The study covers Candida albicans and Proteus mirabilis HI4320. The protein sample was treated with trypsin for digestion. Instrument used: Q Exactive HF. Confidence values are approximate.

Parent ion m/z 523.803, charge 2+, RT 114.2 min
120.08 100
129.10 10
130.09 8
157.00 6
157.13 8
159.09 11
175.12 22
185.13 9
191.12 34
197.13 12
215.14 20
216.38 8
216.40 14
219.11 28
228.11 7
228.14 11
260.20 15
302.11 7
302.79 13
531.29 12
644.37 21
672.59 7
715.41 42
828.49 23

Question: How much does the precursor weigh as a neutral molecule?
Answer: Computed: 1045.591 Da. Method: (m/z − 1.00728) × 2.

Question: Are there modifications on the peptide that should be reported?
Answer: Negative.

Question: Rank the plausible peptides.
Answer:
  FAIALNLER [firm, 99%]

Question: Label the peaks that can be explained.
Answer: 175.12 (y1+), 531.29 (y4+), 644.37 (y5+), 715.41 (y6+), 828.49 (y7+), 219.11 (b2+), 191.12 (a2+), 157.13 (int AI-CO), 185.13 (int AI), 228.14 (int LN), 120.08 (F immonium)

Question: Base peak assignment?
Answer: It is F immonium at m/z 120.08: the immonium ion of phenylalanine.

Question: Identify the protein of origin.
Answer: ATP synthase subunit alpha (atpA, B4F0E5, Proteus mirabilis), residues 60 to 68.